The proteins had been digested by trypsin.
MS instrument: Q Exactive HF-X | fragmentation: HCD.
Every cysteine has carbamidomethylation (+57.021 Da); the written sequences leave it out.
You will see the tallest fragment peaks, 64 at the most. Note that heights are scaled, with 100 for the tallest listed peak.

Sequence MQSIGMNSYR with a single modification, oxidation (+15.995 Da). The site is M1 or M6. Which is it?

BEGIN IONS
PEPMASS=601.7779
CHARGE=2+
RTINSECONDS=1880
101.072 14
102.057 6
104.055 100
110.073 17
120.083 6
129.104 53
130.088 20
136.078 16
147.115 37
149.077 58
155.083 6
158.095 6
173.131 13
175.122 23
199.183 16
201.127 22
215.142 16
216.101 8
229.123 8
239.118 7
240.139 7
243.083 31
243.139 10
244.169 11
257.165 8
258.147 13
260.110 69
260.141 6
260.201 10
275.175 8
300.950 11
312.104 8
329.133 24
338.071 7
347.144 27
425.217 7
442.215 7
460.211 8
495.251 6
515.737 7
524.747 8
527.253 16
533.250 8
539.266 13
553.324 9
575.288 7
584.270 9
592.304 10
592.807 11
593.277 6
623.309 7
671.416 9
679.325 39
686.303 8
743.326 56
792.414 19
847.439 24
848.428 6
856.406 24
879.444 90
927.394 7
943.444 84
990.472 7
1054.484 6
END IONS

M6 accounts for b2 at 260.110, y6 at 743.326 and y8 at 943.444, which M1 cannot do. The location is M6: MQSIGM(+15.99)NSYR.

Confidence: 99%
Labelled peaks:
m/z 101.07: imm Q
m/z 104.06: imm M
m/z 136.08: imm Y
m/z 158.10: y1-NH3
m/z 173.13: internal SI-CO
m/z 175.12: y1
m/z 201.13: internal SI
m/z 216.10: internal QS
m/z 240.14: internal SIG-H2O
m/z 243.08: b2-NH3
m/z 258.15: internal SIG
m/z 260.11: b2
m/z 329.13: b3-H2O
m/z 347.14: b3
m/z 425.22: y3
m/z 442.22: b4-H2O
m/z 527.25: y9-H2O²⁺
m/z 539.27: y4
m/z 679.33: y6-CH4SO
m/z 686.30: y5
m/z 743.33: y6
m/z 792.41: y7-CH4SO
m/z 856.41: y7
m/z 879.44: y8-CH4SO
m/z 943.44: y8
m/z 1054.48: y9-NH3